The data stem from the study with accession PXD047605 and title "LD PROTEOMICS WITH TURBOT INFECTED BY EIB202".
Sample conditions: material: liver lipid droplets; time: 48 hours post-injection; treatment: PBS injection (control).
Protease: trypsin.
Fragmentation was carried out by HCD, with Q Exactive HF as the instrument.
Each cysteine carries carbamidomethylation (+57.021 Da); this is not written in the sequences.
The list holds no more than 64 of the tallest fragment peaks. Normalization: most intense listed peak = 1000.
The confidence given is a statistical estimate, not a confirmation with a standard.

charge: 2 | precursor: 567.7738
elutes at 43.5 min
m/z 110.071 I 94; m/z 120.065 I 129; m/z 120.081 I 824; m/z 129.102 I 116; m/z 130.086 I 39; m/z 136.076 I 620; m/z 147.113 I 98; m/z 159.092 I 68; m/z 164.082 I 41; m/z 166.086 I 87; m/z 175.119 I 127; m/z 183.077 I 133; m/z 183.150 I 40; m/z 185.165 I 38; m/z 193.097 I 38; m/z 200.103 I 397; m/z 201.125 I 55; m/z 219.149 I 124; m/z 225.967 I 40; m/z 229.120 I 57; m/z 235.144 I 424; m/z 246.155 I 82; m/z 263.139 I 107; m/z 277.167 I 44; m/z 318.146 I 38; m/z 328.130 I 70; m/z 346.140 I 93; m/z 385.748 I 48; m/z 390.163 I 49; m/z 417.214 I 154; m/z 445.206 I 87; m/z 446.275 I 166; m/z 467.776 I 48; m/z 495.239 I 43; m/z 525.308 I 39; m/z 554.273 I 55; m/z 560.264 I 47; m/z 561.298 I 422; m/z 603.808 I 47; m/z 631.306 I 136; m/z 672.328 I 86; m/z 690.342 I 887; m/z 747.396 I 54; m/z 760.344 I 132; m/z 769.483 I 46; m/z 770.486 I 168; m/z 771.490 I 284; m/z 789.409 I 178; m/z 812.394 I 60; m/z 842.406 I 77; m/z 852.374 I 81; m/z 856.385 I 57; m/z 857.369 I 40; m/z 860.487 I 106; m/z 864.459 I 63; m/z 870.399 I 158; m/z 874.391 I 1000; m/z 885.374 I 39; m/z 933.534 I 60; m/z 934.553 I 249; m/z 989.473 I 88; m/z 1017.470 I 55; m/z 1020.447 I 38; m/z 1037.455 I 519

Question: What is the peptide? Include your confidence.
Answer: (-17.03)-QSFVEDSLAR
Match probability: 0.99

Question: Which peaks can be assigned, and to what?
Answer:
175.119	y(1) +R
246.155	y(2) +A
446.275	y(4) +SL
561.298	y(5) +D
690.342	y(6) +E
789.409	y(7) +V
346.140	b(3) +(-17.03)-QSF
445.206	b(4) +V
672.328	y(6)-H2O
328.130	b(3)-H2O
318.146	a(3)
417.214	a(4)
120.081	Imm-F

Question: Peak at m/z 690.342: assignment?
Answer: At m/z 690.342: y(6), corresponding to the last 6 residues (EDSLAR), charge 1+.

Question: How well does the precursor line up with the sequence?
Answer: The deviation from the calculated m/z of 567.7749 is -2.0 ppm.

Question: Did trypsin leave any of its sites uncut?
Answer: None.

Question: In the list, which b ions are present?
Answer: b3 and b4.